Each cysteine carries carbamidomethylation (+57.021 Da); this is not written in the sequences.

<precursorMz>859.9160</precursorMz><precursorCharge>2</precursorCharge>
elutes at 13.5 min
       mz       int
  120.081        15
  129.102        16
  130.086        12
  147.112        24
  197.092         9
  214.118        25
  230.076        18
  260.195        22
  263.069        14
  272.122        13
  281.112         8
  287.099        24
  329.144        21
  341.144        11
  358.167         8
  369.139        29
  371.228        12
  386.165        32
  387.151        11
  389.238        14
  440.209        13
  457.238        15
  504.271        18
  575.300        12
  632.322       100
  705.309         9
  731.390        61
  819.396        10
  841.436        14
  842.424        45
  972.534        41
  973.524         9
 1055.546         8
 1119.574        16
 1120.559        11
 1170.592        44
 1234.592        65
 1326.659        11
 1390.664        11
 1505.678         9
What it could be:
1) VNDGVDM(+15.99)IQVGADEIK, 99%
PTMs: oxidation on M7 | Molecular formula: C71H119N19O28S | Bonds covered: 12 of 15 | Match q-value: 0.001 | Protein: Large ribosomal subunit protein uL3m (mrpl3, Q54I61) | Residues: 105-120 | Residues the ladder does not order: V1-N2, I8-Q9, A12-D13
Fragment assignments:
y1	147.11
y2	260.20
y3	389.24
y5	575.30
y6	632.32
y7	731.39
y9	972.53
y10	1119.57
y11	1234.59
b2	214.12
b3	329.14
b4	386.17
y1-H2O	129.10
y1-NH3	130.09
y3-H2O	371.23
y8-H2O	841.44
y8-NH3	842.42
y11-CH4SO	1170.59
b2-NH3	197.09
b4-NH3	369.14
ND internal	230.08
DM(+15.99) internal	263.07
DGV internal	272.12
NDG internal	287.10
DGVD internal	387.15

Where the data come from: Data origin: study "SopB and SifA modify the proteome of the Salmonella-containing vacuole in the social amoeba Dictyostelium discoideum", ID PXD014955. The study covers Dictyostelium discoideum and Salmonella enterica subsp. enterica serovar Typhimurium str. 14028S. The sample: fraction: gel slice 7. Digestion: trypsin. Fragmentation: HCD; instrument: Q Exactive.